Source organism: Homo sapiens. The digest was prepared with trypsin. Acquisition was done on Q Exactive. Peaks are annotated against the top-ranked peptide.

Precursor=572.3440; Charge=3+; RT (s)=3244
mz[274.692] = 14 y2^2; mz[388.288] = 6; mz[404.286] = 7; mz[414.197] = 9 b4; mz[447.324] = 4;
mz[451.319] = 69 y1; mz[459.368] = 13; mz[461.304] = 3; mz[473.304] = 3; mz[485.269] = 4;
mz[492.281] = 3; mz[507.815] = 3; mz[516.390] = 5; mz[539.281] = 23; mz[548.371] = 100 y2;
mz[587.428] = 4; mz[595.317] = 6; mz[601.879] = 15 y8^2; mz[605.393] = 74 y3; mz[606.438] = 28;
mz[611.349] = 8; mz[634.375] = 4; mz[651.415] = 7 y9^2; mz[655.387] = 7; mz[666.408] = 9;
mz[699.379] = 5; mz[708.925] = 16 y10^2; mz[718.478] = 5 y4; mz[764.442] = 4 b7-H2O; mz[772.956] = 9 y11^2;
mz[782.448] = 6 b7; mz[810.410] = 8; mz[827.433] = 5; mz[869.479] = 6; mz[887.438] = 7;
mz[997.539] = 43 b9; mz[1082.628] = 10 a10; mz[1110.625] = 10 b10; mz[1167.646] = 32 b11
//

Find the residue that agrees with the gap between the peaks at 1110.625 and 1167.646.
Observed difference: 57.021. Matching residue: glycine (G). Residue mass: 57.021.

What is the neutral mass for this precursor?
It comes to 1714.010 Da, via (m/z − 1.00728) × 3.

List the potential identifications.
GLQDVLRTNLGPK[+304.2071], probability 99%

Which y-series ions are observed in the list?
y1, y2, y3, y4, y8, y9, y10 and y11.

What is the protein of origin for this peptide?
T-complex protein 1 subunit zeta (CCT6A, P40227), residues 29 to 41; it is shared, with other genes numbering 1.